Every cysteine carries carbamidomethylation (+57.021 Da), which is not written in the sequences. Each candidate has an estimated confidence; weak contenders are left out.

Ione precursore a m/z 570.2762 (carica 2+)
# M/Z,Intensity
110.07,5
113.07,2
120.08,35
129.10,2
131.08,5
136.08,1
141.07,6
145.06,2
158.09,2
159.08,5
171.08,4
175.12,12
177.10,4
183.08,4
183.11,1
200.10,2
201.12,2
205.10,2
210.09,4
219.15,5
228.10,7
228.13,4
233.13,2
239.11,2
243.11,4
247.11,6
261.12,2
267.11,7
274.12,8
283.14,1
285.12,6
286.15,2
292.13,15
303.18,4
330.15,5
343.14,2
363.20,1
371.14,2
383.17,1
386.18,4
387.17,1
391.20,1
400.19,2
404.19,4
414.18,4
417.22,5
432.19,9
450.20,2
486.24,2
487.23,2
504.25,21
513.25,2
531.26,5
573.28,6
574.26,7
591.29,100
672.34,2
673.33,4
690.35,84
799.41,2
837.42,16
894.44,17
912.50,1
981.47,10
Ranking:
* GTSGFVSSNQR	very strong, 99%
Modified residues: none; Formula: C46H74N16O18; Calculated monoisotopic mass: 1138.5367 Da; Cleavages seen: 9 of 10; Source protein: Protein Smaug homolog 1 (SAMD4A, Q9UPU9); Order not fixed by the main ion series: G1-T2
Interpreted peaks:
* 120.08 = F immonium
* 131.08 = a2+
* 141.07 = b2-H2O+
* 145.06 = int(SG)
* 158.09 = y1-NH3+
* 159.08 = b2+
* 175.12 = y1+
* 177.10 = int(GF-CO)
* 205.10 = int(GF)
* 228.10 = b3-H2O+
* 243.11 = int(NQ)
* 274.12 = int(SGF-H2O)
* 285.12 = b4-H2O+
* 286.15 = y2-NH3+
* 292.13 = int(SGF)
* 303.18 = y2+
* 391.20 = int(SGFV)
* 400.19 = y3-NH3+
* 417.22 = y3+
* 432.19 = b5-H2O+
* 450.20 = b5+
* 486.24 = y4-H2O+
* 487.23 = y4-NH3+
* 504.25 = y4+
* 531.26 = b6-H2O+
* 573.28 = y5-H2O+
* 574.26 = y5-NH3+
* 591.29 = y5+
* 672.34 = y6-H2O+
* 673.33 = y6-NH3+
* 690.35 = y6+
* 837.42 = y7+
* 894.44 = y8+
* 981.47 = y9+

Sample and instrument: This one is from Homo sapiens. Fragmentation: HCD.